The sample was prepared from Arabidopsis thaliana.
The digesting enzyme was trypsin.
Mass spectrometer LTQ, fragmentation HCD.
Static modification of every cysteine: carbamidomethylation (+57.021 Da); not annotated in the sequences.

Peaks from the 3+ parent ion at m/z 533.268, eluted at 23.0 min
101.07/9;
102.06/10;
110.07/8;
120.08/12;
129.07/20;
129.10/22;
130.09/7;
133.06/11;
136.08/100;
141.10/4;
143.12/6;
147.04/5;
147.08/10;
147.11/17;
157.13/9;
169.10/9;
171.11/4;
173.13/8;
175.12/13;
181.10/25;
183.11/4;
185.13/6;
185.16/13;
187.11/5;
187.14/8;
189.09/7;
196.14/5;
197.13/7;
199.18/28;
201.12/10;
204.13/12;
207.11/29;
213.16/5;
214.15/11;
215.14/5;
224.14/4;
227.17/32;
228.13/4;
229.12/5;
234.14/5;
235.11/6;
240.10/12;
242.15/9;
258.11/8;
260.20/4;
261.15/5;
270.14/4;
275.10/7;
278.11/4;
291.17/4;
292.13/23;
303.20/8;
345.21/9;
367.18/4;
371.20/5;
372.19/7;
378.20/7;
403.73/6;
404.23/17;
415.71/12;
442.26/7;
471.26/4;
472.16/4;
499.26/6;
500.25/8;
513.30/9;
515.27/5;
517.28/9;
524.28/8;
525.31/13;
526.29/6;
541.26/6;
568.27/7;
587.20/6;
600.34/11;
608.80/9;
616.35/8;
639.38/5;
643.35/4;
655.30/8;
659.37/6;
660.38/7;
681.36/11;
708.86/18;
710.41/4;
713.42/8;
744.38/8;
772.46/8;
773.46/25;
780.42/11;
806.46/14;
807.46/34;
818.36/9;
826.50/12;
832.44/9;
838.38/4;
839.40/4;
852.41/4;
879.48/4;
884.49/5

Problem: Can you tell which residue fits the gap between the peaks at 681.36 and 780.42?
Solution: The gap equals 99.06 and corresponds to valine (V), which has a residue mass of 99.07.

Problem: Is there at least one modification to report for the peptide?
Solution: No modifications to list.

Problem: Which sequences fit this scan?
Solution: TLHSELVYNYSGSK
ID confidence: 0.99
Lower-ranked matches: -

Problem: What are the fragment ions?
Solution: Imm-E at 102.06, Imm-H at 110.07, y1-H2O at 129.10, y1-NH3 at 130.09, Imm-Y at 136.08, y1 at 147.11, a2 at 187.14, b2-H2O at 197.13, b2 at 215.14, y2 at 234.14, y3 at 291.17, y4 at 378.20, y5 at 541.26, b5 at 568.27, y6 at 655.30, b6 at 681.36, b7 at 780.42, y7 at 818.36

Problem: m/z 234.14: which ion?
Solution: At m/z 234.14 the ion is y2, which denotes the last 2 residues (SK), charge 1+.